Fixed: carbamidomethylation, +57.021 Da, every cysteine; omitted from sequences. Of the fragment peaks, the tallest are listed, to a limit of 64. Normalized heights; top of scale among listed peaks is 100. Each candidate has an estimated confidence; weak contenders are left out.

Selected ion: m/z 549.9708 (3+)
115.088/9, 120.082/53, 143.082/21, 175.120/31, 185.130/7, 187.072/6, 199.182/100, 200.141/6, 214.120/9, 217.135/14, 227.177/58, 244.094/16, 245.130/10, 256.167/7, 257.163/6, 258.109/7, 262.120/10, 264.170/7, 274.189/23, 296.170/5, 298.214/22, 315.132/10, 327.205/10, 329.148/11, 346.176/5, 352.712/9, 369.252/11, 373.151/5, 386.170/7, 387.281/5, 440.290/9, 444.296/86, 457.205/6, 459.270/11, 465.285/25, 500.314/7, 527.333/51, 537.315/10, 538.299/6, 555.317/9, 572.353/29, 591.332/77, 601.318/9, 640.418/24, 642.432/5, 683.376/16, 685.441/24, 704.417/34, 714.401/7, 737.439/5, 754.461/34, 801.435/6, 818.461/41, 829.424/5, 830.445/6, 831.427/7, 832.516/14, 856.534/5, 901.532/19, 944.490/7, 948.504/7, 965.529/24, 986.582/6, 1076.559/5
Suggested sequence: LLAAADQFNIM(ox)GIVR
ID confidence: 0.99
Modified residues: oxidation on M11
Elemental formula: C73H122N20O21S
Theoretical neutral mass: 1646.8814 Da
Bonds covered: 12 of 14
Protein match: Kelch-like protein 10 (KLHL10, Q6JEL2)
Residues whose order the peaks leave open: G12-I13
Peaks accounted for:
- int(AA-CO), 115.088
- Imm-F, 120.082
- int(AA), 143.082
- y(1), 175.120
- int(LA), 185.130
- int(AD), 187.072
- a(2), 199.182
- int(AAA), 214.120
- b(2), 227.177
- int(DQ), 244.094
- int(LAA), 256.167
- y(2)-NH3, 257.163
- int(AAD), 258.109
- int(FN), 262.120
- y(5)-CH4SO 2+, 264.170
- y(2), 274.189
- y(5) 2+, 296.170
- b(3), 298.214
- int(ADQ), 315.132
- int(LAAA), 327.205
- int(AAAD), 329.148
- y(6) 2+, 352.712
- b(4), 369.252
- int(AADQ), 386.170
- b(5), 440.290
- y(4), 444.296
- y(5)-CH4SO, 527.333
- b(6), 555.317
- y(5), 591.332
- y(6)-CH4SO, 640.418
- b(7), 683.376
- y(6), 704.417
- y(7)-CH4SO, 754.461
- y(7)-NH3, 801.435
- y(7), 818.461
- b(8), 830.445
- y(8)-CH4SO, 901.532
- b(9), 944.490
- y(8)-NH3, 948.504
- y(8), 965.529
- y(9)-NH3, 1076.559

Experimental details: The biological source of the sample is Homo sapiens. The peptides come from proteins digested with trypsin. Fragmentation method: HCD.